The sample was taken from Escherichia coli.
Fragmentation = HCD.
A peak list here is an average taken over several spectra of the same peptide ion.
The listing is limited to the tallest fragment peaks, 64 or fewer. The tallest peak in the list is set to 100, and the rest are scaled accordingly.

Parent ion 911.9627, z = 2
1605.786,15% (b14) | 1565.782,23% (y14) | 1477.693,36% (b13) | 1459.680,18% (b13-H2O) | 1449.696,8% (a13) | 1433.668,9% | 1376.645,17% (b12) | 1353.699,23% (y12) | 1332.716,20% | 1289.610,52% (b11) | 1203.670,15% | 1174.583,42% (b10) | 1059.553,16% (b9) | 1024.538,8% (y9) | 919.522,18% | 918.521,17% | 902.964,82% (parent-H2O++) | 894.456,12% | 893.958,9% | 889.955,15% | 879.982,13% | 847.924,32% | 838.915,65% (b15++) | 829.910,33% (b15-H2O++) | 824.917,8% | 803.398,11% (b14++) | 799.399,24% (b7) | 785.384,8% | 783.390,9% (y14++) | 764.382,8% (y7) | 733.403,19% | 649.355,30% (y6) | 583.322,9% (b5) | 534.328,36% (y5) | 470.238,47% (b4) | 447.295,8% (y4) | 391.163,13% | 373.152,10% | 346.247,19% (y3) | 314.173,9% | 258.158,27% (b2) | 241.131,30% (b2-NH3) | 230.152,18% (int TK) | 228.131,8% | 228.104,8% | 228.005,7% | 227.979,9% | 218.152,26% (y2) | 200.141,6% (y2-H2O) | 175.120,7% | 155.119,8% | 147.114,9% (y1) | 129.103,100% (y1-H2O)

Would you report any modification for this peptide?
None to report.

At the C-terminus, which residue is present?
Lysine [K].

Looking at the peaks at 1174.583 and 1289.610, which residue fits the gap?
Observed 115.027, residue mass 115.027, matched to aspartate (D).

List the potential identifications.
  TRPDLSEIFDDSTKAK 0.99